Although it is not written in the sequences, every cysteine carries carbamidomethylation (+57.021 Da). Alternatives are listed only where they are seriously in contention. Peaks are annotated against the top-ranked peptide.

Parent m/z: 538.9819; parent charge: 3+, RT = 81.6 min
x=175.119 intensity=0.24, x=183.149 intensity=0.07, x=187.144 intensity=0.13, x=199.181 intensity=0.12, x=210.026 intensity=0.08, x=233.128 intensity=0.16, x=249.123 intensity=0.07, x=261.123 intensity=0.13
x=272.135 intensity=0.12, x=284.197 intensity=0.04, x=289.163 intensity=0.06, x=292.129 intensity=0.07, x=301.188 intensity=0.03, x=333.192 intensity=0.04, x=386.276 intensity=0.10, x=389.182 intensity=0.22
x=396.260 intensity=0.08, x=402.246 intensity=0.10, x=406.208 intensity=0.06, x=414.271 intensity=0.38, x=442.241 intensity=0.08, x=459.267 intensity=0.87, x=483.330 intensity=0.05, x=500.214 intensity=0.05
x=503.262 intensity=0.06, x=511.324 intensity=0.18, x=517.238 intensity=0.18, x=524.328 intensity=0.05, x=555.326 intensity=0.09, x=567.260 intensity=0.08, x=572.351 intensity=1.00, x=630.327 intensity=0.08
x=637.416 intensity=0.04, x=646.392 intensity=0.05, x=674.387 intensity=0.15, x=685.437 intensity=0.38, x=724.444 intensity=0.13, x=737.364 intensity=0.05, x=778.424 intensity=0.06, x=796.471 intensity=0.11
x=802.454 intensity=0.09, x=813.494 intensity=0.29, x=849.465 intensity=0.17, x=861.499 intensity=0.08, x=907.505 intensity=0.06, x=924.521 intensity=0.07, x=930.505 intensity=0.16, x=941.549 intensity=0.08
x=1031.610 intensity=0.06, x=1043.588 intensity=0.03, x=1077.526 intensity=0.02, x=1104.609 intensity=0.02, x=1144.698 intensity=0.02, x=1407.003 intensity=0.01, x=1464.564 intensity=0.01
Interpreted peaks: y1 +R = 175.119; y2 +N = 289.163; y3 +L = 402.246; y4 +G = 459.267; y5 +L = 572.351; y6 +L = 685.437; y7 +Q = 813.494; y8 +Q = 941.549; y9 +Y = 1104.609; b3 +KTA = 301.188; b4 +I = 414.271; b5 +P = 511.324; b6 +Y = 674.387; b8 +QQ = 930.505; b9 +L = 1043.588; y2-NH3 = 272.135; y4-NH3 = 442.241; y5-NH3 = 555.326; y7-NH3 = 796.471; y8-NH3 = 924.521; b4-H2O = 396.260; a4 = 386.276; a5 = 483.330; a6 = 646.392; internal-PY-CO = 233.128; internal-PY = 261.123; internal-LLG = 284.197; internal-YQ = 292.129; internal-PYQ = 389.182; internal-PYQQ = 517.238; internal-PYQQL = 630.327
Top hit: KTAIPYQQLLGLNR (confident, 99%)
Formula: C73H123N21O20; Share of listed intensity explained: 78%; From protein: Angiotensinogen (ANGT, B5X4A7); Order not shown by the fragments: K1-A3

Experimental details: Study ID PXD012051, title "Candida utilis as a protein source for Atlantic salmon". Sample source (organism): Salmo salar. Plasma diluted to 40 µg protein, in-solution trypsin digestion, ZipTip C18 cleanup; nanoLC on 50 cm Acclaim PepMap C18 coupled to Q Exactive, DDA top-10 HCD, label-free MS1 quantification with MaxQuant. Peptides were produced with trypsin as the protease. The mass spectrometer used for acquisition was Q Exactive.